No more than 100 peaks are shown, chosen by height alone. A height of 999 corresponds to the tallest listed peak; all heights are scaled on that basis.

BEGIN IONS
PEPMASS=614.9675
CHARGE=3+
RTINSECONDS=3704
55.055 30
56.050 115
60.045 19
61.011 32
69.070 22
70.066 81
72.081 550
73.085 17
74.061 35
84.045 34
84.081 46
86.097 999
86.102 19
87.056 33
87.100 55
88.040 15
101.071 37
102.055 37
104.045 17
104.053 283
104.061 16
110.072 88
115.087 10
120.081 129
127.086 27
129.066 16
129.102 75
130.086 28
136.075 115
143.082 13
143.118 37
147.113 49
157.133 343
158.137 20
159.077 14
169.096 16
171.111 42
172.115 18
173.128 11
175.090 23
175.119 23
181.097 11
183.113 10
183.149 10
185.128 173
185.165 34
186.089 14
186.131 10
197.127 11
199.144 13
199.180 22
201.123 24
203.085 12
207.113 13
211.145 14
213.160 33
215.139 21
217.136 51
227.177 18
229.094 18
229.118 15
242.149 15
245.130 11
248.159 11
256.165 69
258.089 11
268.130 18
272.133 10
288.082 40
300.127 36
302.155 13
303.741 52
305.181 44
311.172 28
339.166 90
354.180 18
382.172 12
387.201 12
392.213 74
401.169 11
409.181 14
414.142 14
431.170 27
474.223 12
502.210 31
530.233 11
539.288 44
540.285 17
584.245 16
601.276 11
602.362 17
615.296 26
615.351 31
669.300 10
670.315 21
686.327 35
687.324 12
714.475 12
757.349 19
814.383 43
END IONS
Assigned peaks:
| m/z | ion |
|---|---|
| 147.113 | y1 |
| 74.061 | y1^2+ |
| 248.159 | y2 |
| 305.181 | y3 |
| 392.213 | y4 |
| 539.288 | y5 |
| 670.315 | y6 |
| 757.349 | y7 |
| 814.383 | y8 |
| 185.128 | b2 |
| 256.165 | b3 |
| 387.201 | b4 |
| 686.327 | b8 |
| 129.102 | y1-H2O |
| 130.086 | y1-NH3 |
| 669.300 | b8-NH3 |
| 157.133 | a2 |
| 143.118 | int. AV-CO |
| 159.077 | int. GT |
| 171.111 | int. AV |
| 175.090 | int. AM-CO |
| 186.089 | int. NA |
| 203.085 | int. AM |
| 217.136 | int. ML-CO |
| 229.094 | int. GGN |
| 245.130 | int. ML |
| 300.127 | int. GGNA |
| 60.045 | Imm-S |
| 72.081 | Imm-V |
| 84.081 | Imm-K-NH3 |
| 86.097 | Imm-L/I |
| 87.056 | Imm-N |
| 104.053 | Imm-M |
| 120.081 | Imm-F |
| 73.085 | Imm-V isotope |
| 87.100 | Imm-L/I isotope |
| 158.137 | a2 isotope |
| 186.131 | b2 isotope |
Shortlist:
#1 AIAMGGNAVMLGSMFSGTK (very strong, 99%)
Precursor mass error: -1.7 ppm
Share of listed intensity explained: 68%
Bond coverage: 12 of 18
Observed mass: 1841.881 Da

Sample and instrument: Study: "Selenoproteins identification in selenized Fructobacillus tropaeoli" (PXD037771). Organism of origin: Fructobacillus tropaeoli. Sample conditions: strain: CRL 2034; material: cell-free extract; medium: MRSf; time: 24 h growth; extract: size-exclusion chromatography selenium peak fraction, trypsin digest. enzyme=trypsin. Acquisition details: instrument Q Exactive HF, fragmentation HCD.